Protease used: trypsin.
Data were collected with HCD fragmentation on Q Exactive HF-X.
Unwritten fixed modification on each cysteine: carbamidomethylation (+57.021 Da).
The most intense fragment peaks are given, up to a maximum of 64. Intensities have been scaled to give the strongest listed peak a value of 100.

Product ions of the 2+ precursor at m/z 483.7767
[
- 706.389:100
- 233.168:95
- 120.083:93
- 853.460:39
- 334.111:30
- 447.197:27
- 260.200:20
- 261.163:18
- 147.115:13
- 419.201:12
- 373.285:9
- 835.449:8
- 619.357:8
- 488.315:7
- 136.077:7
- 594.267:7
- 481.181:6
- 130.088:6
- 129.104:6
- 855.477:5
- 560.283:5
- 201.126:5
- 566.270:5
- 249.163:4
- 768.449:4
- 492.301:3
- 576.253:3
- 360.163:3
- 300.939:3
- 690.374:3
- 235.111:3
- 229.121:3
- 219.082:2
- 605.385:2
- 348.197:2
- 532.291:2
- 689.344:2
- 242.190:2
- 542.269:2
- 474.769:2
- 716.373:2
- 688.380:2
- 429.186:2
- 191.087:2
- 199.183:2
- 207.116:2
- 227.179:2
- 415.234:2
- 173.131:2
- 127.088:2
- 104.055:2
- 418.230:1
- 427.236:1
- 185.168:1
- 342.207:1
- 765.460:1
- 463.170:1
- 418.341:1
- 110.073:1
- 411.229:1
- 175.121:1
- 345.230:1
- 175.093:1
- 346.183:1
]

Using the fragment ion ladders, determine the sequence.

Given a precursor m/z of 483.7767 and a charge of 2+, the neutral mass equals 965.539 Da.

y ions read from the C-terminal end; the starting point is water plus a proton (19.018):
y1 147.115: +128.097 = K
y2 260.200: +113.085 = L/I
y3 373.285: +113.085 = L/I
y4 488.315: +115.030 = D
y5 619.357: +131.042 = M
y6 706.389: +87.032 = S
y7 853.460: +147.071 = F
Whole peptide (MH+) minus the last y ion: 113.09 = L/I

We read the b series from the N-terminus, starting from a proton (1.007):
b2 261.163: +260.156 = a gap (could be F + L/I, in either order)
b3 348.197: +87.034 = S
b5 594.267: +246.070 = a gap (could be D + M, in either order)
What remains between the final b ion and the whole peptide (MH+, less water)? 354.27 = a stretch of undetermined residues

The peptide LFSMDIIK is the match, with a theoretical mass of 965.526 Da. The ladders do not distinguish L from I.

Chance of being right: 0.99
What each peak is:
104.055,imm. M
120.083,imm. F
129.104,y1-H2O
130.088,y1-NH3
147.115,y1
191.087,internal SM-CO
199.183,internal II-CO
201.126,internal DI-CO
207.116,internal FS-CO
219.082,internal SM
227.179,internal II
229.121,internal DI
233.168,a2
235.111,internal FS
242.190,y2-H2O
260.200,y2
261.163,b2
334.111,internal SMD
342.207,internal DII
348.197,b3
360.163,internal MDI
373.285,y3
418.230,y7-H2O^2+
427.236,y7^2+
447.197,internal SMDI
474.769,precursor-H2O^2+
481.181,internal FSMD
488.315,y4
566.270,a5
576.253,b5-H2O
594.267,b5
619.357,y5
688.380,y6-H2O
689.344,b6-H2O
706.389,y6
835.449,y7-H2O
853.460,y7